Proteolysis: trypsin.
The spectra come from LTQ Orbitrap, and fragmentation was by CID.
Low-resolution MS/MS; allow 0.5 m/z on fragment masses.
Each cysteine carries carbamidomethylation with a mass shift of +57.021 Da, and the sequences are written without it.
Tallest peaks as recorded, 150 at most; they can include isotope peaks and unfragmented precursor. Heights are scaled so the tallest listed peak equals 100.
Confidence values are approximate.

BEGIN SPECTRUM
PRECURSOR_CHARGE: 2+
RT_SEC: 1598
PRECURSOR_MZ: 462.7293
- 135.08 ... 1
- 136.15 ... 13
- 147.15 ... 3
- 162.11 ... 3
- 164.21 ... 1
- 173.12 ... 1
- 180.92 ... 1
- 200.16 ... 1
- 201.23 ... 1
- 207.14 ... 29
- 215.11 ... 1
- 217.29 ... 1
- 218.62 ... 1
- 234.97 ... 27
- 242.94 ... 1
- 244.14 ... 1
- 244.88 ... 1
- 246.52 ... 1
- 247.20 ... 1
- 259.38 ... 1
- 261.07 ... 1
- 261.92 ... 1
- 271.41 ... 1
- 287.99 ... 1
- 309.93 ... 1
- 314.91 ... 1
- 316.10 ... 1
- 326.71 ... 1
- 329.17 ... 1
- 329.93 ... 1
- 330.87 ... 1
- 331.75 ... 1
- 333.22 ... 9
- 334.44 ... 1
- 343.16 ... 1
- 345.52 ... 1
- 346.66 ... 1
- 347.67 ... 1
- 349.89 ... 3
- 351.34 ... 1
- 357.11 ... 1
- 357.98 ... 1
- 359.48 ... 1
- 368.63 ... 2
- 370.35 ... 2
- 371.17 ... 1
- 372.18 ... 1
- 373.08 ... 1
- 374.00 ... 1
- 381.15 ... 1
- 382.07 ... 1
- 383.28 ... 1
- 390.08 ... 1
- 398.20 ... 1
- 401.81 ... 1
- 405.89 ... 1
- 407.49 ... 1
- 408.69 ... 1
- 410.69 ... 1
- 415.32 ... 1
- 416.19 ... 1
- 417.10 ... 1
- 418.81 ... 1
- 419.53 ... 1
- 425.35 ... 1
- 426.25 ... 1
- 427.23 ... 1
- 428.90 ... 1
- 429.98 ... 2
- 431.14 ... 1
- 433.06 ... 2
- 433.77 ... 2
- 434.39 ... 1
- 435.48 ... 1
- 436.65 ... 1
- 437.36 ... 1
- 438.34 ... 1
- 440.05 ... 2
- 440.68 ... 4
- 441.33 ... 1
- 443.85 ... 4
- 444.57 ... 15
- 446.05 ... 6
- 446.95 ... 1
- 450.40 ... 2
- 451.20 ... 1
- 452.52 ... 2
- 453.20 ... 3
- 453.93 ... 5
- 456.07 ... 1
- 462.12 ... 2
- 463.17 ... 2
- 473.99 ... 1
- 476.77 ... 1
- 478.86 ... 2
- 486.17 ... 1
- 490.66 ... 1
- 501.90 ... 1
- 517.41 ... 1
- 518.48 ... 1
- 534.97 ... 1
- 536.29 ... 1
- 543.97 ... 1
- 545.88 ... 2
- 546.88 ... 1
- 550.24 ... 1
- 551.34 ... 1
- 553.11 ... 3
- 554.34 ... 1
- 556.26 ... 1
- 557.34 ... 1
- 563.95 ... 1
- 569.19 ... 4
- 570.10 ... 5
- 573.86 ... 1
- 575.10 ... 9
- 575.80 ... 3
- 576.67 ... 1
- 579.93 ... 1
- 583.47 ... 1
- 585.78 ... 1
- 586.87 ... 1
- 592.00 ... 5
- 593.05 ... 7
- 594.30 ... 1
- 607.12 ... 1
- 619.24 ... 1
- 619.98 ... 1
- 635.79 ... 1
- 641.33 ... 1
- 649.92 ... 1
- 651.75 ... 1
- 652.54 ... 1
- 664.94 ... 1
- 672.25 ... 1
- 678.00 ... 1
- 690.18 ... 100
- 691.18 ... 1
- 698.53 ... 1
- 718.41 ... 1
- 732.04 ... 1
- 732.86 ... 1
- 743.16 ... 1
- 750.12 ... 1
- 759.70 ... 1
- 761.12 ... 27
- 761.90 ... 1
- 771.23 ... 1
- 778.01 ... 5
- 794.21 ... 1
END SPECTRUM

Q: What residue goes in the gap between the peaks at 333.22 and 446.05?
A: A difference of 112.83 is observed; it matches leucine or isoleucine (L/I), residue mass 113.08.

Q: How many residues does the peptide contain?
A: 7 amino acid residues.

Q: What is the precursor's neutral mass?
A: Multiplying (m/z − 1.00728) by 2 gives a neutral mass of 923.444 Da.

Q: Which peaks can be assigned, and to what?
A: 147.15 is y(1) +K, 333.22 is y(2) +W, 446.05 is y(3) +I, 575.10 is y(4) +E, 690.18 is y(5) +D, 761.12 is y(6) +A, 234.97 is b(2) +YA, 349.89 is b(3) +D, 478.86 is b(4) +E, 592.00 is b(5) +I, 778.01 is b(6) +W, 207.14 is a(2), 446.95 is y(3)+i, 691.18 is y(5)+i

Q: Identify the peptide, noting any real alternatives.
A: YADEIWK - very strong

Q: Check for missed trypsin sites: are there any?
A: It has none.

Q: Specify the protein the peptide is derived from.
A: Alpha-1,4 glucan phosphorylase (C8U37_105122, A0A2T5IN29), residues 788 to 794.

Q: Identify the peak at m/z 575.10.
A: Ion y(4) is the peak at m/z 575.10: the last 4 residues (EIWK), charge 1+.